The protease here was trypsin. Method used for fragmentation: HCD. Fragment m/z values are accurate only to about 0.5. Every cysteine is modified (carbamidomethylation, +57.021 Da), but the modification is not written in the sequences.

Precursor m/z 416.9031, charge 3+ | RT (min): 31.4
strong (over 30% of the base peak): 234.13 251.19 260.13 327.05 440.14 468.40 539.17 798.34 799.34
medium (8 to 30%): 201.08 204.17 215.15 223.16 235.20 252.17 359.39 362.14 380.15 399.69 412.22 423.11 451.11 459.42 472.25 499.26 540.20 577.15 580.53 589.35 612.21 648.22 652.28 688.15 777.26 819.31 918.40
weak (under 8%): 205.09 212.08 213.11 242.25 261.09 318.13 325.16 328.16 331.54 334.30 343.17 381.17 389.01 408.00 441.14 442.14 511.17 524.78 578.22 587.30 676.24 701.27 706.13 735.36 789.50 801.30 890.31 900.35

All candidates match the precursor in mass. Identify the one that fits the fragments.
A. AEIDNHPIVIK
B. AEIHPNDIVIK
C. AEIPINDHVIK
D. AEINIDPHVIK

B fits best. In terms of matched b and y ions, the counts are 11 for A, 16 for B, 7 for C and 7 for D.

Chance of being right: 0.99
Assignments: [(260.13, "y(2)"), (472.25, "y(4)"), (587.30, "y(5)"), (701.27, "y(6)"), (798.34, "y(7)"), (399.69, "y(7)(2+)"), (468.40, "y(8)(2+)"), (524.78, "y(9)(2+)"), (589.35, "y(10)(2+)"), (201.08, "b(2)"), (451.11, "b(4)"), (331.54, "b(6)(2+)"), (777.26, "b(7)"), (890.31, "b(8)"), (918.40, "y(8)-17"), (380.15, "b(7)-18(2+)"), (799.34, "y(7)+i")]